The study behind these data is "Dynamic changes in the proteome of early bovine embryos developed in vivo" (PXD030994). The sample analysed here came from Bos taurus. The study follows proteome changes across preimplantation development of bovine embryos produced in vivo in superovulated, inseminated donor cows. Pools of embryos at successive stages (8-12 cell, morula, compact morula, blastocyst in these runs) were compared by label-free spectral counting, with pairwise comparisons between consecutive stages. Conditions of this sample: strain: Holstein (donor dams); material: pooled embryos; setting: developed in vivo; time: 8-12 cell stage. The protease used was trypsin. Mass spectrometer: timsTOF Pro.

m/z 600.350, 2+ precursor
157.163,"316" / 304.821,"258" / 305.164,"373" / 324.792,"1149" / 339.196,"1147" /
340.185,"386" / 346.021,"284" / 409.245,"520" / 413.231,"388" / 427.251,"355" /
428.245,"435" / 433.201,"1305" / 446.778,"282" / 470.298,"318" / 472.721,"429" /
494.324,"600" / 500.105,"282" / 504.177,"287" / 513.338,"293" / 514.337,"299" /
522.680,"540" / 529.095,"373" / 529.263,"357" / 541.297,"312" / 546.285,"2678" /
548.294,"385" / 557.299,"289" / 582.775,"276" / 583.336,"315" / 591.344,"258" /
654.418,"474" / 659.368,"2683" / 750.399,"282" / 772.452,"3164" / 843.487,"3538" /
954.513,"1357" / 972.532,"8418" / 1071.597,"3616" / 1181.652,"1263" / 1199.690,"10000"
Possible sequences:
1. KVEALLLEER: near certain
Modified residues: none
Chemical formula: C53H94N14O17
Calculated mass: 1198.6921 Da
Intensity explained: 78%
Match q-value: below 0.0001
Observed mass: 1198.685 Da
Order not shown by the fragments: E8-R10
Annotation: 1199.690 -> p | 972.532 -> y8 | 1071.597 -> y9 | 843.487 -> y7 | 772.452 -> y6 | 659.368 -> y5 | 546.285 -> y4 | 954.513 -> y8-H2O | 433.201 -> y3 | 654.418 -> b6 | 428.245 -> b4 | 340.185 -> b3-NH3 | 529.263 -> y4-NH3 | 427.251 -> internal-EALL | 591.344 -> p-H2O++